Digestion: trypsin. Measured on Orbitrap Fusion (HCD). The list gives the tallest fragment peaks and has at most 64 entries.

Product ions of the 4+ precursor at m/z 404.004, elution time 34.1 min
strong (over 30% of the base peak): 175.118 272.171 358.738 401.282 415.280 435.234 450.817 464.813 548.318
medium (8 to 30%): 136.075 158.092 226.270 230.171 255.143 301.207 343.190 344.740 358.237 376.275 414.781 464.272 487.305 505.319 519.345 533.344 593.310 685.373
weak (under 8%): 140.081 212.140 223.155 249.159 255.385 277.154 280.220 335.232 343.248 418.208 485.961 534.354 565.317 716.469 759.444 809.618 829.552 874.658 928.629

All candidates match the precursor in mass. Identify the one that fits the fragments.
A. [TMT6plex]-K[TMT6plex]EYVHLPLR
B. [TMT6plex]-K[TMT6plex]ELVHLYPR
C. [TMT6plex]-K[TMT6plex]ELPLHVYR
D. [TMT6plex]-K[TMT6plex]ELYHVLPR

(B)
Totals of matched b and y ions: 3 for A, 12 for B, 5 for C and 6 for D.

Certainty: 0.99
Peak assignments:
- b3 2+, 415.280
- b2 2+, 358.738
- b4 2+, 464.813
- y4, 548.318
- y2, 272.171
- y1, 175.118
- y3, 435.234
- Imm-Y, 136.075
- y2-NH3, 255.143
- b5 2+, 533.344
- y5, 685.373
- y5 2+, 343.190
- tag ion, 230.171
- y1-NH3, 158.092
- b3, 829.552
- int. LY-CO, 249.159
- y3-NH3, 418.208
- b2, 716.469
- int. LY, 277.154